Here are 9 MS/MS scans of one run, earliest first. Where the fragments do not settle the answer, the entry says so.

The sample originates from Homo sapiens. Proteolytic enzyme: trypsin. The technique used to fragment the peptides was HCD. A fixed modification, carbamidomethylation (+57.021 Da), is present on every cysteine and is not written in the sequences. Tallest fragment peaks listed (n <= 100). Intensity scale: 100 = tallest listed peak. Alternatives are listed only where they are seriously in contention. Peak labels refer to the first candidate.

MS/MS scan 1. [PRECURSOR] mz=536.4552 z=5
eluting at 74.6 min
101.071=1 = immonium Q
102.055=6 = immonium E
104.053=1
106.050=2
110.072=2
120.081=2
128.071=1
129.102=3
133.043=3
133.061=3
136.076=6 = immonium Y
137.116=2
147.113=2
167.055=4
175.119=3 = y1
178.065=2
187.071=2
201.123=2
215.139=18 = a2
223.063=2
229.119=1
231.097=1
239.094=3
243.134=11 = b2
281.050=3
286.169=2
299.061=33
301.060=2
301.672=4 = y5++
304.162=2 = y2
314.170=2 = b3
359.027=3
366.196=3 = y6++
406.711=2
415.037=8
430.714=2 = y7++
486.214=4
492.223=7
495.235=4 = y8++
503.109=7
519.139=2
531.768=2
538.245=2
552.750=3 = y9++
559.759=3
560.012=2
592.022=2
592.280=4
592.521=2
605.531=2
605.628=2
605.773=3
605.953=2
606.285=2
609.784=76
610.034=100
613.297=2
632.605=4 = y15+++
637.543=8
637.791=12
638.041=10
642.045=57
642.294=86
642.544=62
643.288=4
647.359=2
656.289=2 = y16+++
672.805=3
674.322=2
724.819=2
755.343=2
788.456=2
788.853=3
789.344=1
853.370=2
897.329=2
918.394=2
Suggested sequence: LEAERIAYQRNDDDEEEAARER (very likely)
Modifications: none | Error: +2.5 ppm | Bond coverage: 11 of 21 | Neutral mass: 2677.240 Da | Residues whose order the peaks leave open: L1-E2, E4-I6, Y8-D13, A18-R20

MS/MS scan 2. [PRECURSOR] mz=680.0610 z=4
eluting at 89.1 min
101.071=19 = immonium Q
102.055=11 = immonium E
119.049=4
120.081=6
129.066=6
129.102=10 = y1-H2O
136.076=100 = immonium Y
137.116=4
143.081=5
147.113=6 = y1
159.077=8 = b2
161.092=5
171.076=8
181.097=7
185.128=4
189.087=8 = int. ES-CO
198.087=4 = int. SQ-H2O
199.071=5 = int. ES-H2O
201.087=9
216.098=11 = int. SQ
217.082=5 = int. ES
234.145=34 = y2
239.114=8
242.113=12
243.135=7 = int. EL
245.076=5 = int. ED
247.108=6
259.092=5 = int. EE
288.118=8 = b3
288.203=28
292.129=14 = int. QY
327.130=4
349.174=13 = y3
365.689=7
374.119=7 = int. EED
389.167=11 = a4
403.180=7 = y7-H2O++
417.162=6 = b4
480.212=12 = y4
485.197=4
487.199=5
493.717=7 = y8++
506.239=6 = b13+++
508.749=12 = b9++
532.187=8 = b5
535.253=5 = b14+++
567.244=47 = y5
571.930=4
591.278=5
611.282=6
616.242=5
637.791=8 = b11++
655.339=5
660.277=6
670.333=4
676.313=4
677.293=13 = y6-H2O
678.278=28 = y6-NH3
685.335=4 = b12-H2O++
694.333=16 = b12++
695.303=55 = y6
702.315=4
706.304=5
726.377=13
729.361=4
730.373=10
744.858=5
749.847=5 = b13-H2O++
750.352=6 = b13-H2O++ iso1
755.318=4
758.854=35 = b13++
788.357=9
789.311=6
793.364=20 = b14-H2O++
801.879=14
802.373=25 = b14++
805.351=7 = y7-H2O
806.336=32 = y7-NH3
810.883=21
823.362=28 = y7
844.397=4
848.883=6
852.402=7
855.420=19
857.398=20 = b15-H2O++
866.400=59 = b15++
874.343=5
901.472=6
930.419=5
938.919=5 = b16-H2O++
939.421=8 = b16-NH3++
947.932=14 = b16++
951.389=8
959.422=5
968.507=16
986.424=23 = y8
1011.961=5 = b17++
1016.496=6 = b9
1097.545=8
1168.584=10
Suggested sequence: TGEEDKKIN[Deamidated]EELESQYQQSMDSK (near certain)
Modifications: deamidation on N9 | Error: +4.7 ppm | Bond coverage: 17 of 22 | Neutral mass: 2716.215 Da | Residues whose order the peaks leave open: T1-G2, K6-N9

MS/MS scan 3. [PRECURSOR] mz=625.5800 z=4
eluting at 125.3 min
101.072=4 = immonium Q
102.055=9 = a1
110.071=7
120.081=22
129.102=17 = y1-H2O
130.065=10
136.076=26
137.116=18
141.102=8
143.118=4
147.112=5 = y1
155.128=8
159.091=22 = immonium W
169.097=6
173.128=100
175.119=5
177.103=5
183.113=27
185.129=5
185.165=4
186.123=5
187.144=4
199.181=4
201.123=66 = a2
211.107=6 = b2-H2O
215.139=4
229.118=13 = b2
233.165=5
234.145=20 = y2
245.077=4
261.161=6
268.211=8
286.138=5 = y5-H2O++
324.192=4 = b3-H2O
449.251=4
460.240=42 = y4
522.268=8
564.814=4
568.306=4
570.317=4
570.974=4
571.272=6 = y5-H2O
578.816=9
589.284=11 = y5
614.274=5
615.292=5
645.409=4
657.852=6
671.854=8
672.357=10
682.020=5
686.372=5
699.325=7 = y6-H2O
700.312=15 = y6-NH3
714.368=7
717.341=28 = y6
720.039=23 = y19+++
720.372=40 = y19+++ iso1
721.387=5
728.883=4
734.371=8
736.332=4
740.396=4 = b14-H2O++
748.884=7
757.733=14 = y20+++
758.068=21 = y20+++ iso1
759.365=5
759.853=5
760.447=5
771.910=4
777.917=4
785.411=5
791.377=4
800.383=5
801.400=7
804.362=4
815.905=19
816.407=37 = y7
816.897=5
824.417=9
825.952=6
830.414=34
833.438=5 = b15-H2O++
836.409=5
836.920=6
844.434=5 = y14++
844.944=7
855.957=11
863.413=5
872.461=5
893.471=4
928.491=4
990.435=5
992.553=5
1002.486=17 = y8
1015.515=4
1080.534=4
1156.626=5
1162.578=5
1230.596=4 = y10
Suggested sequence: EVLN[Deamidated]GLGKVTEKDIWVQEPESK (near certain)
Modifications: deamidation on N4 | Error: +0.2 ppm | Bond coverage: 11 of 21 | Neutral mass: 2498.291 Da | Residues whose order the peaks leave open: E1-V2, N4-K8, V9-K12, D13-I14, P19-E20

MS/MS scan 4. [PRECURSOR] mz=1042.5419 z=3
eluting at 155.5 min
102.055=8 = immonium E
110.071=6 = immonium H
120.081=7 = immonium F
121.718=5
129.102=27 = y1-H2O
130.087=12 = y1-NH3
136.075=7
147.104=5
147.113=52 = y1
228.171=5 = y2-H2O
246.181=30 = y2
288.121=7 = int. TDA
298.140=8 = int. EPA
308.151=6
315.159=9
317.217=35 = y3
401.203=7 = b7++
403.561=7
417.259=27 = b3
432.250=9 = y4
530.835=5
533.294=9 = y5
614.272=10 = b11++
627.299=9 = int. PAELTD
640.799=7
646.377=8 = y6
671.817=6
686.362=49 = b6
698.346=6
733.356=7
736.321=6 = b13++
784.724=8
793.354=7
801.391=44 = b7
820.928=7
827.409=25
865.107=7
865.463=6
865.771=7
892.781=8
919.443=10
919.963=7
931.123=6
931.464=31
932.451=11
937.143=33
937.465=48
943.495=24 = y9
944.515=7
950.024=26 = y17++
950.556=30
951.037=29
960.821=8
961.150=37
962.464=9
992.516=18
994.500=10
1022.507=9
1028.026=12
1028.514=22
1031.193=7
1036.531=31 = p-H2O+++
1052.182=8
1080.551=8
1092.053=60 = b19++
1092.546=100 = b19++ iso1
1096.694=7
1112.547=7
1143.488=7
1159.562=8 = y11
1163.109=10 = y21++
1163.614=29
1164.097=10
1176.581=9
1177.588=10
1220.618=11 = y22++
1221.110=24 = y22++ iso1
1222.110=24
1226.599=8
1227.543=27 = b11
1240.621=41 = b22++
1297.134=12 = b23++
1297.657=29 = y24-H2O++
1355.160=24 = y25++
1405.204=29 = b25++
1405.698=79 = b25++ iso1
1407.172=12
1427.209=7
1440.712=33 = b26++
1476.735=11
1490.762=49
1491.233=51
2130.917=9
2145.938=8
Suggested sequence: FLRPGDDSSHDLMLLRLSEPAELTDAVK (very likely)
Modifications: none | Error: +5.6 ppm | Bond coverage: 13 of 27 | Neutral mass: 3124.604 Da | Residues whose order the peaks leave open: F1-R3, P4-D6, S8-D11, L12-M13, L14-L17, S18-E19, P20-E22

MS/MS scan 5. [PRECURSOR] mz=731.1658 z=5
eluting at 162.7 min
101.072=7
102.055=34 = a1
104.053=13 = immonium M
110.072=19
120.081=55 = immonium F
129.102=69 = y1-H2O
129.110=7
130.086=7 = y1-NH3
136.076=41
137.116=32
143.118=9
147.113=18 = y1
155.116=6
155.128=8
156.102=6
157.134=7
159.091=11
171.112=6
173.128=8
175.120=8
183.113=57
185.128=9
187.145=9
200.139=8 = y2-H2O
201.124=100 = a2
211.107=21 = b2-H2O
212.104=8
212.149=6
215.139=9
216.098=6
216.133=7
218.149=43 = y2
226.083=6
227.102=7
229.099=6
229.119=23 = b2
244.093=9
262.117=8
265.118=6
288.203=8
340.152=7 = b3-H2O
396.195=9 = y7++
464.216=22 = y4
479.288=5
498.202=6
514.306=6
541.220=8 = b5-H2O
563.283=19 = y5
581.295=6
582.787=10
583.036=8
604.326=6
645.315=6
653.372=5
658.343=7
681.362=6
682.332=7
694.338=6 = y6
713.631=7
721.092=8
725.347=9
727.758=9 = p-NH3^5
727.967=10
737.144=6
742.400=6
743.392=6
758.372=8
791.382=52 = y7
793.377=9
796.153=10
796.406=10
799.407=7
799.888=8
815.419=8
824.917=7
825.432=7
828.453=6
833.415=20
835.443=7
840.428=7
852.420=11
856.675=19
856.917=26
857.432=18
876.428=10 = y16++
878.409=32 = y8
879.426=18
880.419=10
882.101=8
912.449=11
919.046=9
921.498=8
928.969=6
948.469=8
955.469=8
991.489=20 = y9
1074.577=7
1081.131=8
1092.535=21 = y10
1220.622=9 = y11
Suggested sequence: EVENSEDPKFREAVKAASDELSKTISPMVMDAK (very likely)
Modifications: none | Error: +3.2 ppm | Bond coverage: 12 of 32 | Neutral mass: 3650.793 Da | Residues whose order the peaks leave open: E1-V2, E3-A17, S18-S22, M30-D31

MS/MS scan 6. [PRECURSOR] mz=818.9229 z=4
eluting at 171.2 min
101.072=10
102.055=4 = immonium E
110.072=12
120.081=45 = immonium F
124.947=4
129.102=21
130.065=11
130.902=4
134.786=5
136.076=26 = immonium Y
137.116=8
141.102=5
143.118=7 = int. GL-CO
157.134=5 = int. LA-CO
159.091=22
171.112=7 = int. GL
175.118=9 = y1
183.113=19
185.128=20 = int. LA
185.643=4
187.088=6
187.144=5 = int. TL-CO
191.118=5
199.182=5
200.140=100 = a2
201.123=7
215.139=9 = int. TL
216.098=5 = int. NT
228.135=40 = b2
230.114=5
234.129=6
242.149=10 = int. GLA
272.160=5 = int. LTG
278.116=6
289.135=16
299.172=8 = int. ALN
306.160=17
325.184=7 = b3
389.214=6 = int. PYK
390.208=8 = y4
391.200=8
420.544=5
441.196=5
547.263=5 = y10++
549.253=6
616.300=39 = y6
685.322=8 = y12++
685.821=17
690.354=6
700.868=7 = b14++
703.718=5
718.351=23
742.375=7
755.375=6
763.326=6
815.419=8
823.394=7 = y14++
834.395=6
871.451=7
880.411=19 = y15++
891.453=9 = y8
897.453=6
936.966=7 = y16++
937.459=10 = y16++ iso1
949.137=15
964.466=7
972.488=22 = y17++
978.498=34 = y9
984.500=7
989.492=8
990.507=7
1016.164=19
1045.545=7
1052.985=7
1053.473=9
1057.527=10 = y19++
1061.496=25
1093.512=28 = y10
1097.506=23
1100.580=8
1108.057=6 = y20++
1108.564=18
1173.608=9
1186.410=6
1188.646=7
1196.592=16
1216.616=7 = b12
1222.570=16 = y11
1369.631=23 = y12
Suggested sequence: NLPYKGGNTLTGLALNYIFEN[Deamidated]SFKPEAGSR (near certain)
Modifications: deamidation on N21 | Error: +3.4 ppm | Bond coverage: 17 of 29 | Neutral mass: 3271.662 Da | Residues whose order the peaks leave open: N1-L2, Y4-L10, Y17-I18, F23-K24, P25-E26, A27-S29

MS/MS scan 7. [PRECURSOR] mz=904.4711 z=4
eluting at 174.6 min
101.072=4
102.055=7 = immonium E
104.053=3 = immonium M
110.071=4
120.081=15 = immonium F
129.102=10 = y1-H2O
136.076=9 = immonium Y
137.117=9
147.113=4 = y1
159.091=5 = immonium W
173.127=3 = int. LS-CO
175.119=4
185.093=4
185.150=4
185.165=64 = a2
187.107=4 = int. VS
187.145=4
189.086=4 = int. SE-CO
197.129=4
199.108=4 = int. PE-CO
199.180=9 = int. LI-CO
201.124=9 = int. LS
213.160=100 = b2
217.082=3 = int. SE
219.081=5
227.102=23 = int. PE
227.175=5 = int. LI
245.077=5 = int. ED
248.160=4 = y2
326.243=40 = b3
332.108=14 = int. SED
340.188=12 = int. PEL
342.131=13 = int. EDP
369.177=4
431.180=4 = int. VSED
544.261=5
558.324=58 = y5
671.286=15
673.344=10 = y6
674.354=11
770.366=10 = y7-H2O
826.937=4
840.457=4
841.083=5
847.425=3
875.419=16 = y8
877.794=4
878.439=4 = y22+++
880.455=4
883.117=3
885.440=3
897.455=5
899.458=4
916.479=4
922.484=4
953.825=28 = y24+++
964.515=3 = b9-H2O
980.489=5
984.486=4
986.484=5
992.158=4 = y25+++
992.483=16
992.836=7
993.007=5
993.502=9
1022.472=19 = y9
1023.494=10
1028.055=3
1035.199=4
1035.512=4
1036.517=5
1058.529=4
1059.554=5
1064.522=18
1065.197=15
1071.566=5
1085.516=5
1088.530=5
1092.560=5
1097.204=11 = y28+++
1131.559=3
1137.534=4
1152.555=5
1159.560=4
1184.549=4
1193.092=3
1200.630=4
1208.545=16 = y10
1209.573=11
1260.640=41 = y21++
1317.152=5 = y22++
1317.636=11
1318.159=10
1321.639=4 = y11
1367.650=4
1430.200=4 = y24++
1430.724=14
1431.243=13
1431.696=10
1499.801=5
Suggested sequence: VLIVSEDPELPYMRPPLSKELWFSDDPNVTK (very likely)
Modifications: none | Error: +4.8 ppm | Bond coverage: 14 of 30 | Neutral mass: 3613.855 Da | Residues whose order the peaks leave open: V1-L2, V4-E6, P8-E9, P11-E20, S24-D25, P27-V29

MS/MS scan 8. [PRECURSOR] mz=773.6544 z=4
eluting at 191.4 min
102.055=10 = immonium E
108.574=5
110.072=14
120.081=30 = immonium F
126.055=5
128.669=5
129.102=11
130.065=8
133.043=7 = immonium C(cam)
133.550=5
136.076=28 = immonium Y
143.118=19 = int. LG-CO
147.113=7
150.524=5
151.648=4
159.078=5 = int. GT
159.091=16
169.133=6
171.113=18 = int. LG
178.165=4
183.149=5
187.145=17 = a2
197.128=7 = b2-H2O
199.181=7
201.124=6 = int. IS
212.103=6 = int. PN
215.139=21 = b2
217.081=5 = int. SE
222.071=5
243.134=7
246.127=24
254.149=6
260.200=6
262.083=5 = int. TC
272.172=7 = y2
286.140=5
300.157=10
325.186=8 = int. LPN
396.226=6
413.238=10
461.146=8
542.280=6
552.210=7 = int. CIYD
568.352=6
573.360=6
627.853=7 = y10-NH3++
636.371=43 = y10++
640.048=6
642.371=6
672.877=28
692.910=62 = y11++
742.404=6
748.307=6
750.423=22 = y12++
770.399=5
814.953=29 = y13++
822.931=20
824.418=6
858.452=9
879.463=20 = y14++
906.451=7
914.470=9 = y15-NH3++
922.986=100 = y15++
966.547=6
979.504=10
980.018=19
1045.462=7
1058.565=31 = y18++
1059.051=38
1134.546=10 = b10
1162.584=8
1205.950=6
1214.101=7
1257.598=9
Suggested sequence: ITCIYDPLGTISEEDLPNLFFPKRPR (very likely)
Modifications: only the fixed ones | Error: +1.2 ppm | Bond coverage: 10 of 25 | Neutral mass: 3090.588 Da | Residues whose order the peaks leave open: I1-T2, C3-L8, G9-T10, P17-R24, P25-R26

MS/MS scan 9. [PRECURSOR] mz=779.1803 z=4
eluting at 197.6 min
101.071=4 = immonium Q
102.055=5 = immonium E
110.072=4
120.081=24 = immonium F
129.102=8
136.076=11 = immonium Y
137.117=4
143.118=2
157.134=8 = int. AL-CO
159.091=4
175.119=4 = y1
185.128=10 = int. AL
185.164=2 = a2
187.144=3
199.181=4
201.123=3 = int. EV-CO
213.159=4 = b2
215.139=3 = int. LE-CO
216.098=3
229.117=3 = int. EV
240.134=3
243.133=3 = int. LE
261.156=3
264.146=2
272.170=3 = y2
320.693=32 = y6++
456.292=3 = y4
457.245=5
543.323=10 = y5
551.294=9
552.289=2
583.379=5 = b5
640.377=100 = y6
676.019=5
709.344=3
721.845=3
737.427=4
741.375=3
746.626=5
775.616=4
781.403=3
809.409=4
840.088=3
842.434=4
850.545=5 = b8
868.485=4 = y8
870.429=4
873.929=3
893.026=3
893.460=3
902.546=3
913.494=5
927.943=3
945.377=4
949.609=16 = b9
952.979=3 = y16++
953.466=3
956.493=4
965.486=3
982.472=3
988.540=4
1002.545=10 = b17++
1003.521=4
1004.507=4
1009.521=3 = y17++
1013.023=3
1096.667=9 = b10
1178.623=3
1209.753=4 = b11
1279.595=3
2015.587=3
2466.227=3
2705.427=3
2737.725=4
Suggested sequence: VLEKLPGLVFLYMEKN[Deamidated]QLEEVPSALPR (toss-up) or VLEKLPGLVFLYMEKNQ[Deamidated]LEEVPSALPR (toss-up)
The site of the modification is ambiguous.
Neutral mass: 3112.692 Da